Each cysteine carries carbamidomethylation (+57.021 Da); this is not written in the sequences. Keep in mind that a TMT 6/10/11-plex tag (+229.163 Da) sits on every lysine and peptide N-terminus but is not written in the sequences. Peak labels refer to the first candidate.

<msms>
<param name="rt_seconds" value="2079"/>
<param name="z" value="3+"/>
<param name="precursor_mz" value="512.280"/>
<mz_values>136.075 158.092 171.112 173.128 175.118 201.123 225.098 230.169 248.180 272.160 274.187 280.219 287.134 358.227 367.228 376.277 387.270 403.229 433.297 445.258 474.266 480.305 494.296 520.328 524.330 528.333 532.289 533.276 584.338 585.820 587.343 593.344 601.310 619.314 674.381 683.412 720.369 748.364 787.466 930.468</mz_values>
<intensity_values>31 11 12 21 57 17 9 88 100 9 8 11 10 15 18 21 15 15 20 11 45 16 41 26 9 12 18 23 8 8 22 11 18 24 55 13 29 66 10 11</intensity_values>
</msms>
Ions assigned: 175.118 (y1 +R); 403.229 (y3 +VE); 474.266 (y4 +A); 587.343 (y5 +L); 674.381 (y6 +S); 787.466 (y7 +I); 358.227 (b1 +Q); 445.258 (b2 +S); 532.289 (b3 +S); 748.364 (b5 +SE); 158.092 (y1-NH3); 287.134 (y2-NH3); 601.310 (b4-H2O); 930.468 (b7-H2O); 720.369 (a5); 171.112 (int(AV)); 173.128 (int(IS-CO)); 201.123 (int(IS)); 272.160 (int(SLA)); 230.169 (intact tag)
Rank 1: QSSSEISLAVER 0.99
Modified residues: only the fixed ones
Formula: C61[13C]4H112N17[15N]O24
Backbone bonds with an ion: 9 of 11
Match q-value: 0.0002
From protein: Protein PRRC2A (PRRC2A, P48634)
Residues: 455-466
Precursor neutral mass: 1533.818 Da

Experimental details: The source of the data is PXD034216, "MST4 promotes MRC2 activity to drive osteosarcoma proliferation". Species: Homo sapiens. Sample details: strain: SaOS-2; material: osteosarcoma cells; tmt mix: MST4 overexpression and empty vector control, three replicates each. The digestion used trypsin. Tandem mass spectra were obtained on Orbitrap Fusion by means of HCD fragmentation.